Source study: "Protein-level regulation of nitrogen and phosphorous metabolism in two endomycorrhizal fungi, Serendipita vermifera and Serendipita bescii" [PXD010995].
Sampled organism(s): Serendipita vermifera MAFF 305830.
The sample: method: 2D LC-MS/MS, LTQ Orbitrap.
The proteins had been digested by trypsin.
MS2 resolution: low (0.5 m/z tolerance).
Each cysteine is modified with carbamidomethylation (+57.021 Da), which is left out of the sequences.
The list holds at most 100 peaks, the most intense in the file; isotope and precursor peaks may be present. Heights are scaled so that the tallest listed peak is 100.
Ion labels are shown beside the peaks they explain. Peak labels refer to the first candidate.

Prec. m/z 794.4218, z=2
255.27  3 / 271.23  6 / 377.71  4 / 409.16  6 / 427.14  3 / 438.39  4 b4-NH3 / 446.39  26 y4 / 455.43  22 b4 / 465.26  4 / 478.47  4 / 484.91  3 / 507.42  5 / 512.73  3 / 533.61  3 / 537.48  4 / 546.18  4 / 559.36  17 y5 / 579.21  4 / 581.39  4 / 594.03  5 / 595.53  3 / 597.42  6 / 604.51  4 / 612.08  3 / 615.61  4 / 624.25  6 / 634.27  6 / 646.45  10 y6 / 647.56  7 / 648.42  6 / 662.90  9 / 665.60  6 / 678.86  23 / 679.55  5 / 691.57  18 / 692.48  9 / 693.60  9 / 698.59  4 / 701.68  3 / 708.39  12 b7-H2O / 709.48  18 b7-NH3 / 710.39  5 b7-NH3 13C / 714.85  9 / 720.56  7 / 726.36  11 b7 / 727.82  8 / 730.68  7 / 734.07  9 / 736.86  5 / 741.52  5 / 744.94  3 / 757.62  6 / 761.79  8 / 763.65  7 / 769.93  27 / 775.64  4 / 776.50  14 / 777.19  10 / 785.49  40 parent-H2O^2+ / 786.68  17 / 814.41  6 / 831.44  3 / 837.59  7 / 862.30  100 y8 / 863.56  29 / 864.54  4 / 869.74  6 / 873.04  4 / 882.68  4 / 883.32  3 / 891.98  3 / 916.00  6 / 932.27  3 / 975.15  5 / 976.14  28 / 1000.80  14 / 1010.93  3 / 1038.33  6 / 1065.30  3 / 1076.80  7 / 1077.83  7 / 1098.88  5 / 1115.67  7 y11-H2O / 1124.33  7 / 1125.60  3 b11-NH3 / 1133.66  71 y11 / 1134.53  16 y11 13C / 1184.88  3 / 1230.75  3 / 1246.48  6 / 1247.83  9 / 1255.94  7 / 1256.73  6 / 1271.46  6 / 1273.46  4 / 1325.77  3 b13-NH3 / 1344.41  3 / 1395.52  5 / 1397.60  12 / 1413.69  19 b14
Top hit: VNQIGTISESIQ[Deamidated]AAR (98%)
Elemental formula: C66H114N20O25
Calculated monoisotopic mass: 1586.8264 Da
Mass error: +1.7 ppm
Source protein: phosphopyruvate hydratase (M408DRAFT_9009, A0A0C3B9L0)
Protein positions: 349-363
Species: Serendipita vermifera
Measured neutral mass: 1586.829 Da
Order taken from the database: V1-I4, G5-I7, S8-E9, Q12-A14